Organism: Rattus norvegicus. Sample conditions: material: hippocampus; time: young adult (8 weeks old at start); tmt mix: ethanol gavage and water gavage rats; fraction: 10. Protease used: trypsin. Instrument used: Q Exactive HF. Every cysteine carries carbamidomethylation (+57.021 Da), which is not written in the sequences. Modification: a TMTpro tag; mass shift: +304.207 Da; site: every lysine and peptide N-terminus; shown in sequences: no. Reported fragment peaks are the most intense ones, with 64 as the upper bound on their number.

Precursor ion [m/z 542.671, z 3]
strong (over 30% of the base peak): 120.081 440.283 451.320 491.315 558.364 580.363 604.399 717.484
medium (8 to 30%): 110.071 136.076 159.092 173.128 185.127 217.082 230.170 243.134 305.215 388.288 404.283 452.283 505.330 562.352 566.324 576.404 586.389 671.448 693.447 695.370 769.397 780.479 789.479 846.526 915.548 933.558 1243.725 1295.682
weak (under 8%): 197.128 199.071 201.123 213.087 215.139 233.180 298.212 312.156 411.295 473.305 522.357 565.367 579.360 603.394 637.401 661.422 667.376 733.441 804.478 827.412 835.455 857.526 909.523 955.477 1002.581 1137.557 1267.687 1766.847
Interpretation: VSILESLEK
Confidence: 99%
Theoretical neutral mass: 1624.9897 Da
Share of listed intensity explained: 56%
From protein: cAMP-dependent protein kinase type I-beta regulatory subunit (Prkar1b, P81377)
Protein positions: 253-261
Organism: Rattus norvegicus
Precursor neutral mass: 1624.991 Da
Annotated peaks: {"451.32": "y1", "580.36": "y2", "693.45": "y3", "780.48": "y4", "909.52": "y5", "404.28": "b1", "491.32": "b2", "604.40": "b3", "717.48": "b4", "846.53": "b5", "933.56": "b6", "562.35": "y2-H2O", "473.31": "b2-H2O", "586.39": "b3-H2O", "915.55": "b6-H2O", "576.40": "a3", "173.13": "int. SI-CO", "199.07": "int. ES-H2O", "201.12": "int. SI", "215.14": "int. LE-CO", "217.08": "int. ES", "243.13": "int. LE", "305.22": "cleaved tag"}